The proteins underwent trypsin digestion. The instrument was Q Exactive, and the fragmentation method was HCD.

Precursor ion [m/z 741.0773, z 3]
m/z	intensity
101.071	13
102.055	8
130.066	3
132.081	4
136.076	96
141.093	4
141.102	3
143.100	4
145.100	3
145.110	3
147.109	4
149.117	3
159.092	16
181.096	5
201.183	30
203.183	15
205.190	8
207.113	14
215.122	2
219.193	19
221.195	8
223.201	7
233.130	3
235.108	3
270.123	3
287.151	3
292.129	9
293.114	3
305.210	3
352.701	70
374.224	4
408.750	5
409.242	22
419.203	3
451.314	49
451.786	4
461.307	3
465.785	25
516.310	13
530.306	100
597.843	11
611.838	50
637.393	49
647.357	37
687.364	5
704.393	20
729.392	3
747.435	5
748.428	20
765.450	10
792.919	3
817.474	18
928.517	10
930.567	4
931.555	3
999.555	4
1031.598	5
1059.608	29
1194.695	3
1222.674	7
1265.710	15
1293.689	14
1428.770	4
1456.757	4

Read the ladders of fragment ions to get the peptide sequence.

Since the precursor at m/z 741.0773 has charge 3+, its neutral mass is 2220.210 Da.

y series, read from the C-terminus, starting from water plus a proton (19.018):
y1 451.314: +432.296 = K(+304.21)
y2 637.393: +186.079 = W
y3 765.450: +128.057 = Q
y4 928.517: +163.067 = Y
y5 999.555: +71.038 = A
The gap from the last y ion to the whole peptide (MH+) is 1221.66, which corresponds to residues left unassigned

Starting from a proton (1.007), the b series reads from the N-terminus:
b1 461.307: +460.300 = R with the terminal +304.21
b3 704.393: +243.086 = possibly D + Q, or E + N, or G + W
b4 817.474: +113.081 = L/I
b5 930.567: +113.093 = L/I
b6 1059.608: +129.041 = E
b7 1222.674: +163.066 = Y
b9 1456.757: +234.083 = possibly A + Y, or F + S, or M(+15.99) + S
Last b -> MH+ - H2O (whole peptide): 746.45 = residues left unassigned

Reading, N- to C-terminus: (+304.21)-R[gap 243.086]LLEYAYQWK(+304.21) (unresolved stretches are given as masses). L stands for leucine or isoleucine, which have the same mass.

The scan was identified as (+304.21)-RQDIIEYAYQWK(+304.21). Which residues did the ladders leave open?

QD weighs 243.086, for the gap of 243.086.
Whole peptide: calculated 2220.215 Da, measured 2220.210.

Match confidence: near certain, 99%
Peak labels: 101.071 = imm Q, 102.055 = imm E, 136.076 = imm Y, 159.092 = imm W, 207.113 = int YA-CO, 235.108 = int YA, 292.129 = int YQ, 293.114 = int EY, 305.210 = cleaved tag, 352.701 = b3 2+, 409.242 = b4 2+, 451.314 = y1, 461.307 = b1, 465.785 = b5 2+, 530.306 = b6 2+, 611.838 = b7 2+, 637.393 = y2, 647.357 = b8 2+, 687.364 = b3-NH3, 704.393 = b3, 748.428 = y3-NH3, 765.450 = y3, 792.919 = b10 2+, 817.474 = b4, 928.517 = y4, 930.567 = b5, 999.555 = y5, 1059.608 = b6, 1222.674 = b7, 1265.710 = a8, 1293.689 = b8, 1428.770 = a9, 1456.757 = b9